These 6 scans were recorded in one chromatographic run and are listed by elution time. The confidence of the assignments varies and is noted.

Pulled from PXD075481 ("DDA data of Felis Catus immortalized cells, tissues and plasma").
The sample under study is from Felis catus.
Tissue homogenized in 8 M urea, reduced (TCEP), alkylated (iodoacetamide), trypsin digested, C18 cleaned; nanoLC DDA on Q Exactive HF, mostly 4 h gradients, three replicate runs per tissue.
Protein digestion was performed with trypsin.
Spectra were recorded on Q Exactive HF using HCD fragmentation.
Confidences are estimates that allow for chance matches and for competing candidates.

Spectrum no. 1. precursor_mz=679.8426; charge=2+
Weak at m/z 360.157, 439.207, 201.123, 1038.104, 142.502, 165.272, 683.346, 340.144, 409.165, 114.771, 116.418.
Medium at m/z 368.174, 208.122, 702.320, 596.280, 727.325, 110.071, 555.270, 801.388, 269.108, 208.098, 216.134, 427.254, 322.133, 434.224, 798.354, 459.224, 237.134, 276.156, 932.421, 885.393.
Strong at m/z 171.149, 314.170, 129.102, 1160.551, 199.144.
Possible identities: none found
Measured neutral mass: 1357.671 Da

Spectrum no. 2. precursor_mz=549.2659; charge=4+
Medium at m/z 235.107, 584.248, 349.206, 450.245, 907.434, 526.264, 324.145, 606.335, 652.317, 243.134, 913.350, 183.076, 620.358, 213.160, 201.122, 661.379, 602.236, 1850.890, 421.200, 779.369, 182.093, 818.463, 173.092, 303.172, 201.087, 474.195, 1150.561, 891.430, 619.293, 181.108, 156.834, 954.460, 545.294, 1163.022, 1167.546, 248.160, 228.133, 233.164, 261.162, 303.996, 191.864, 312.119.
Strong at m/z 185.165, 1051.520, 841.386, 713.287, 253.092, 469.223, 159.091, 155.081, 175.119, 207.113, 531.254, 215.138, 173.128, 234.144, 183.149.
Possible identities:
* LVQAEYWHDPIKEDMYR picked at isotope +1 (fairly confident, 95%)
Calculated monoisotopic mass: 2192.0361 Da
Taxon: Felis catus
Measured neutral mass: 2193.034 Da (M+1 peak)
Marked peaks:
- y1 +R, 175.119
- y3 +MY, 469.223
- y4 +D, 584.248
- y5 +E, 713.287
- y6 +K, 841.386
- y6^2, 421.200
- y7 +I, 954.460
- y8 +P, 1051.520
- y8^2, 526.264
- b2 +LV, 213.160
- b15^3, 619.293
- a2, 185.165
- int(AE-CO), 173.092
- int(AE-H2O), 183.076
- int(AE), 201.087
- int(VQ), 228.133
- int(HD), 253.092
- int(WH), 324.145
- int(YWHD), 602.236
- Imm-W, 159.091

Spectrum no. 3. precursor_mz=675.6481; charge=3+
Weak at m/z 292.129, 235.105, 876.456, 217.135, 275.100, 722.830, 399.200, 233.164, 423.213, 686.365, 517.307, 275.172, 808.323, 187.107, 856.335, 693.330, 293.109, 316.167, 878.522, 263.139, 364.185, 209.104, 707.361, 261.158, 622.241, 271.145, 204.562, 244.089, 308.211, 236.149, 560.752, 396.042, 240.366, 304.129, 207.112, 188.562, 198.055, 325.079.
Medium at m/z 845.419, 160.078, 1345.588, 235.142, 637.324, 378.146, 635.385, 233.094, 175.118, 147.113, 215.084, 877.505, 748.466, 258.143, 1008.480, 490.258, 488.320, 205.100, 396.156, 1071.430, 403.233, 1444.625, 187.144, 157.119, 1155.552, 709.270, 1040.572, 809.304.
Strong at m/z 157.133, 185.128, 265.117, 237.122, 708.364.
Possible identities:
* YQC[+57.0215]TDGQMYEIFSIIR picked at isotope +1 (fairly confident, 90%)
Calculated monoisotopic mass: 2022.9179 Da
Taxon: Felis catus
Measured neutral mass: 2023.922 Da (M+1 peak)
Marked peaks:
- y1 +R, 175.118
- y4 +SII, 488.320
- y5 +F, 635.385
- y6 +I, 748.466
- y7 +E, 877.505
- y8 +Y, 1040.572
- b2 +YQ, 292.129
- y4-NH3^2, 236.149
- b2-NH3, 275.100

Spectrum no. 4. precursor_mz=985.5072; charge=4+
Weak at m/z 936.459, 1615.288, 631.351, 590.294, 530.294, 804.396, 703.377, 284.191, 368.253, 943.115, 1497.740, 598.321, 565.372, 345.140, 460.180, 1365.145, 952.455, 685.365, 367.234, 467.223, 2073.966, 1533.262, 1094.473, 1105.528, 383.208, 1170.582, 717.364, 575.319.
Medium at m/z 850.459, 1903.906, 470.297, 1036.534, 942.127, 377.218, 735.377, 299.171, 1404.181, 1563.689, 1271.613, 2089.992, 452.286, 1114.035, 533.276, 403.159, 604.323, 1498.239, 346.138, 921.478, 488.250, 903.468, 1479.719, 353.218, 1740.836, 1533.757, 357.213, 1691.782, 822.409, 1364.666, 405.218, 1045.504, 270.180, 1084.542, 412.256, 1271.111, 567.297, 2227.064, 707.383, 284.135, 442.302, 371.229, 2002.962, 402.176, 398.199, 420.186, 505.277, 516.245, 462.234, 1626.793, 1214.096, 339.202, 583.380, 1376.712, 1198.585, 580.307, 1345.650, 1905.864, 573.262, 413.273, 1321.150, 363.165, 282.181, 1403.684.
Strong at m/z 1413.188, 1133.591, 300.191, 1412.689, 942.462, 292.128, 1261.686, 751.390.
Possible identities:
* SLVIGLQYAGIPSVNSLHSVYNFCDKPWVFAQMVR (confident, 99%)
Calculated monoisotopic mass: 3938.0012 Da
Taxon: Felis catus
Measured neutral mass: 3938.000 Da
Marked peaks:
- y5, 604.323
- y6 +F, 751.390
- y7 +V, 850.459
- y8 +W, 1036.534
- y9 +P, 1133.591
- y9^2, 567.297
- y10 +K, 1261.686
- y10^2, 631.351
- y11 +D, 1376.712
- y12 +C, 1479.719
- y13 +F, 1626.793
- y14 +N, 1740.836
- y15 +Y, 1903.906
- y15^2, 952.455
- y16 +V, 2002.962
- y17 +S, 2089.992
- y17^2, 1045.504
- y18 +H, 2227.064
- y18^2, 1114.035
- y19^2 +L, 1170.582
- y20^2 +S, 1214.096
- y21^2 +N, 1271.111
- y24^2 +PSV, 1412.689
- y24^3, 942.127
- y26^2 +GI, 1497.740
- y27^2 +A, 1533.262
- b3 +SLV, 300.191
- b4 +I, 413.273
- b5 +G, 470.297
- b6 +L, 583.380
- y18-NH3^2, 1105.528
- y24-H2O^2, 1403.684
- y24-NH3^2, 1404.181
- b3-H2O, 282.181
- b5-H2O, 452.286
- b6-H2O, 565.372
- a5, 442.302
- int(VIG), 270.180
- int(QY), 292.128
- int(GLQ), 299.171
- int(AGIP), 339.202
- int(QYA), 363.165
- int(PWV), 383.208
- int(IGLQ), 412.256
- int(QYAG), 420.186
- int(GLQY), 462.234
- int(PSVNSL), 598.321
- y24^3 isotope, 942.462
- y21^2 isotope, 1271.613
- y24^2 isotope, 1413.188
- y26^2 isotope, 1498.239
- y27^2 isotope, 1533.757

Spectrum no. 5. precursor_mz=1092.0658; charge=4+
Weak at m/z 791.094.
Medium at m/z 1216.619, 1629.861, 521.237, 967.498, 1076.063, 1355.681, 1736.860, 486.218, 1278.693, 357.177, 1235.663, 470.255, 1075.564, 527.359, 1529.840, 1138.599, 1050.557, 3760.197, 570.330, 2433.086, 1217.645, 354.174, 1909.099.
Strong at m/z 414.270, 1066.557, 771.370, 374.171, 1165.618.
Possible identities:
* SAIRDNNPVVVLENELMYGVPFEFPSEAQSKDFLIPIGK picked at isotope +2 (tentative, 50%)
* SAIRDNNPVVVLEN[+0.9840]ELMYGVPFEFPSEAQSKDFLIPIGK picked at isotope +1 (doubtful, 5%)
Measured neutral mass: 4364.234 Da (M+2 peak)
Marked peaks (best match):
- y4, 414.270
- y5 +I, 527.359
- y15, 1629.861
- y19^2, 1075.564
- b7, 771.370
- b9 +PV, 967.498
- b10 +V, 1066.557
- b11 +V, 1165.618
- b12 +L, 1278.693
- int(LEN), 357.177
- int(ELM), 374.171
- int(LENE), 486.218
- int(PFEF), 521.237
- y19^2 isotope, 1076.063

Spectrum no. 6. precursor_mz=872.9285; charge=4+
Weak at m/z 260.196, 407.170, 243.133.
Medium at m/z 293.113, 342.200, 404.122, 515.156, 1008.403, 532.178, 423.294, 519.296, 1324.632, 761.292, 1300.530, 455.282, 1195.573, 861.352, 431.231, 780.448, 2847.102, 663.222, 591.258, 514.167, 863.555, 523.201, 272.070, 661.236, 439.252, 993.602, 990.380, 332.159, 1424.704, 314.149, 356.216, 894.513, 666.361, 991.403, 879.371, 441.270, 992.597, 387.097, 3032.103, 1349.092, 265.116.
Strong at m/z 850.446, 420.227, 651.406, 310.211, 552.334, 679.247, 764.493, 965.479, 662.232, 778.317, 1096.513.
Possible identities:
* QC[+57.0215]DQFVTEYEPVLIEVLVEVMDPSFVC[+57.0215]LK picked at isotope +2 (confident, 99%)
Calculated monoisotopic mass: 3485.6809 Da
Taxon: Felis catus
Measured neutral mass: 3487.685 Da (M+2 peak)
Marked peaks:
- y2 +LK, 260.196
- y3 +C[+57.0215], 420.227
- y4 +V, 519.296
- y5 +F, 666.361
- y7 +PS, 850.446
- y8 +D, 965.479
- y9 +M, 1096.513
- y10 +V, 1195.573
- y11 +E, 1324.632
- b3 +QC[+57.0215]D, 404.122
- b4 +Q, 532.178
- b5 +F, 679.247
- b6 +V, 778.317
- b7 +T, 879.371
- b8 +E, 1008.403
- b10 +YE, 1300.530
- b2-NH3, 272.070
- b3-NH3, 387.097
- b4-H2O, 514.167
- b4-NH3, 515.156
- b5-H2O, 661.236
- b5-NH3, 662.232
- b6-NH3, 761.292
- b7-H2O, 861.352
- b8-H2O, 990.380
- int(IE), 243.133
- int(EY-CO), 265.116
- int(EY), 293.113
- int(PVL), 310.211
- int(PSF-H2O), 314.149
- int(PSF), 332.159
- int(IEV), 342.200
- int(LIE), 356.216
- int(FVC[+57.0215]), 407.170
- int(PVLI), 423.294
- int(PSFV), 431.231
- int(EPVL), 439.252
- int(EVLV), 441.270
- int(VLIE), 455.282
- int(TEYE), 523.201
- int(PVLIE), 552.334
- int(PSFVC[+57.0215]), 591.258
- int(PVLIEV), 651.406